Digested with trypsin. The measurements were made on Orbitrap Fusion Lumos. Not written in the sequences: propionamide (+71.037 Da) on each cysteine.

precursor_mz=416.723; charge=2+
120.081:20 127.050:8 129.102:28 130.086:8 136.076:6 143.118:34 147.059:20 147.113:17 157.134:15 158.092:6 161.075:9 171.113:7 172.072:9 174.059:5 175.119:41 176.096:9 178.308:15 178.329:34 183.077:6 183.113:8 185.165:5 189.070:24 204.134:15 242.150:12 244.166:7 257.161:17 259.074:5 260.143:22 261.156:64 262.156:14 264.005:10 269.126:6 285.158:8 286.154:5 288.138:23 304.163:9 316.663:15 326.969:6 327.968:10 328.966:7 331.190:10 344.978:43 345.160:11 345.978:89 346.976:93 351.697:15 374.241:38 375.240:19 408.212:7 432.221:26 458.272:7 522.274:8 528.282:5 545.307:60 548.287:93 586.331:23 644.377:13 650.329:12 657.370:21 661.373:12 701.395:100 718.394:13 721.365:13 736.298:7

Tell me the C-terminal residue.
Lysine, i.e. K.

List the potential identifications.
GGGLCLGGK
Match probability: 99%

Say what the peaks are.
129.102 y1-H2O+
130.086 y1-NH3+
147.113 y1+
172.072 b3+
204.134 y2+
257.161 a4+
261.156 y3+
285.158 b4+
331.190 y6++
345.160 int GLC
374.241 y4+
408.212 p-NH3++
548.287 y5+
661.373 y6+
718.394 y7+